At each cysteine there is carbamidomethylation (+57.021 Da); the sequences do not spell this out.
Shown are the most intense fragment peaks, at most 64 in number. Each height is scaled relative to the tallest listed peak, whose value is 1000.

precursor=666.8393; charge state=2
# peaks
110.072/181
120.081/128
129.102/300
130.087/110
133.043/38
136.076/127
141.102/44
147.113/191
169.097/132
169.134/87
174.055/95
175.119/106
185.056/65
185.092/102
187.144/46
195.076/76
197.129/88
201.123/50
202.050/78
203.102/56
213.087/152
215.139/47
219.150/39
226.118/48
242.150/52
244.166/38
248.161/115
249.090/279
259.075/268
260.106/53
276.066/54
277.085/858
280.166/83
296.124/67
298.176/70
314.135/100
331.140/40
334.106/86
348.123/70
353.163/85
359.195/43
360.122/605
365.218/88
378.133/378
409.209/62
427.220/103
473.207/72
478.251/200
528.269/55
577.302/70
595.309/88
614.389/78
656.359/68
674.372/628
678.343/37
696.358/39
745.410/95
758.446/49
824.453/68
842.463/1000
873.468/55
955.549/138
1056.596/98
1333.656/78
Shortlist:
1. M[+15.9949]ETLPAPVTETK 0.99
Chemical formula: C57H97N13O21S | Calculated monoisotopic mass: 1331.6643 Da | Mass error: -0.2 ppm | Share of listed intensity explained: 76% | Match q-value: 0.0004 | Order not fixed by the main ion series: M1-E2, P7-V8, T9-E10
Assignments: y_1 (147.11), y_2 (248.16), y_4 (478.25), y_6 (674.37), y_7 (745.41), y_8 (842.46), y_9 (955.55), y_10 (1056.60), b_2 (277.09), b_3 (378.13), y_1-18 (129.10), y_1-17 (130.09), y_3-18 (359.20), y_6-18 (656.36), y_8-18 (824.45), b_2-64 (213.09), b_2-18 (259.08), b_3-64 (314.14), b_3-18 (360.12), b_4-64 (427.22), b_4-18 (473.21), b_6-64 (595.31), a_2 (249.09), PA-28 internal (141.10), PA internal (169.10), PV-28 internal (169.13), TL-28 internal (187.14), PV internal (197.13), VT internal (201.12), TL internal (215.14), PVT-18 internal (280.17), PVT internal (298.18), PAPV internal (365.22), PVTET internal (528.27)

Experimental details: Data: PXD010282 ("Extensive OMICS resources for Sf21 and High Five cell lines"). Organisms in this study: Spodoptera frugiperda and Trichoplusia ni. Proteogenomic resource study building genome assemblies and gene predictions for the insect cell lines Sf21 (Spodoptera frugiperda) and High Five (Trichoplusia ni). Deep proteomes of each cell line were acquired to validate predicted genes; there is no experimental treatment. Sample conditions: strain: Sf21; material: cells; extract: tryptic peptides, high pH reversed-phase prefractionated; method: MaxQuant Andromeda peak list, HCD FTMS. Enzyme: trypsin. Multiply charged fragments may be listed at their singly charged m/z, since the data were charge-deconvoluted.